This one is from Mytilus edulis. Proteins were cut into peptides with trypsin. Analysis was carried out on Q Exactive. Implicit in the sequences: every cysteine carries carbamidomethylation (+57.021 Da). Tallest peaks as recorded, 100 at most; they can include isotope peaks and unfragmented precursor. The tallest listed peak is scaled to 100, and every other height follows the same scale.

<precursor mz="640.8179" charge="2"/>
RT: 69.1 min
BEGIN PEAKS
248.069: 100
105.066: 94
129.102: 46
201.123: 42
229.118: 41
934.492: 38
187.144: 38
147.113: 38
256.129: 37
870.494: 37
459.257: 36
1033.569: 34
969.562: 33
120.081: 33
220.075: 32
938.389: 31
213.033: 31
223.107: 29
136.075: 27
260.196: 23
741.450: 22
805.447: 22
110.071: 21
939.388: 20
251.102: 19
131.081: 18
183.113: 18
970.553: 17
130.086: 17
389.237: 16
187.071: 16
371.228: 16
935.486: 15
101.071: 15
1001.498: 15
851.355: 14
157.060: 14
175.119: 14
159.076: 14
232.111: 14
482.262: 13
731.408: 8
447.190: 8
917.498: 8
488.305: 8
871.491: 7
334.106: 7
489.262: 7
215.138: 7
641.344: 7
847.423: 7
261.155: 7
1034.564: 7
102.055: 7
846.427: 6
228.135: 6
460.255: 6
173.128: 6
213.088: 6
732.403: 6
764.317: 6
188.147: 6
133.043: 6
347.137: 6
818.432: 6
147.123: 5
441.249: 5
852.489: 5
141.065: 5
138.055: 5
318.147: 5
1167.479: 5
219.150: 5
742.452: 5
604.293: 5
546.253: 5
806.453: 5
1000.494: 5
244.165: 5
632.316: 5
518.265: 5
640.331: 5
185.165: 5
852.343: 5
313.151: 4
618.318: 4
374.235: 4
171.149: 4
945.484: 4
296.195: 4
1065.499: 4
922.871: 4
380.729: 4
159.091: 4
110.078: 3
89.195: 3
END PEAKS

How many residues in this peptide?
11 residues in total.

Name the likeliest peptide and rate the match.
SCVEGM[+15.9949]LVELK, 0.99

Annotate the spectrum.
immonium E = 102.055 | y1-H2O = 129.102 | y1-NH3 = 130.086 | immonium C(cam) = 133.043 | y1 = 147.113 | a2 = 220.075 | b2 = 248.069 | y2 = 260.196 | int GM[+15.9949]L = 318.147 | int EGM[+15.9949] = 334.106 | b3 = 347.137 | y3-H2O = 371.228 | y3 = 389.237 | int EGM[+15.9949]L = 447.190 | y4 = 488.305 | y6-NH3 = 731.408 | y7-CH4SO = 741.450 | y7-CH4SO iso1 = 742.452 | y7 = 805.447 | y7 iso1 = 806.453 | y8-CH4SO = 870.494 | y8-CH4SO iso1 = 871.491 | y8 = 934.492 | y9-CH4SO = 969.562 | y9 = 1033.569 | y9 iso1 = 1034.564

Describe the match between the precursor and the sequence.
A theoretical m/z of 640.8149 puts the error at +4.7 ppm.

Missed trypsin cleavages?
Missed cleavages: none.

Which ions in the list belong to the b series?
b2 and b3.